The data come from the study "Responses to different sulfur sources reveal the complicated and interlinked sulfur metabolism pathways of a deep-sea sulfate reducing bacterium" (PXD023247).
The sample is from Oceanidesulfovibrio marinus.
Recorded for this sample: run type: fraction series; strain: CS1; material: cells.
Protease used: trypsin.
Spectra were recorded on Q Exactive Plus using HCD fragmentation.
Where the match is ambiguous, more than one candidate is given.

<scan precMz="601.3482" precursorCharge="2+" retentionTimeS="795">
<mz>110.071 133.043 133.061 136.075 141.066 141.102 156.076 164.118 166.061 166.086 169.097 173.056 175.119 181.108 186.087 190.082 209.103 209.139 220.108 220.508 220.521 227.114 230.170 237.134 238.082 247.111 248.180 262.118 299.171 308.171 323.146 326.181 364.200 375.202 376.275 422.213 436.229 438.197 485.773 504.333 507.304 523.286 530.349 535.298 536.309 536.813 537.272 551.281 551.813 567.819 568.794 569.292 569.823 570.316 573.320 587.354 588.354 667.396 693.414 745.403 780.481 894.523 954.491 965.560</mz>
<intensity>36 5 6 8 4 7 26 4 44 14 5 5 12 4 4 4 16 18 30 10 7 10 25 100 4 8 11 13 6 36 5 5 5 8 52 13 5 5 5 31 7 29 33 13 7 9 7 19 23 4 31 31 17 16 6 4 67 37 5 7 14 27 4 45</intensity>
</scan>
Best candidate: VHANLYQK[+229.1629]
Reliability: high
Alternative assignments: none
Elemental formula: C52[13C]4H89N14[15N]O14; Calculated mass: 1200.6818 Da; Share of listed intensity explained: 49%; Bond coverage: 7 of 7; From protein: Rubrerythrin family protein (DQK91_17010, A0A6P1ZDZ5); Organism: Oceanidesulfovibrio marinus; Residues whose order the peaks leave open: none
Explained peaks:
110.071: imm H
136.075: imm Y
181.108: internal HA-CO
186.087: internal AN
209.103: internal HA
209.139: a2
230.170: cleaved tag
237.134: b2
299.171: internal ANL
308.171: b3
323.146: internal HAN
376.275: y1
422.213: b4
436.229: internal HANL
504.333: y2
507.304: a5
535.298: b5
551.813: y7++
667.396: y3
780.481: y4
894.523: y5
965.560: y6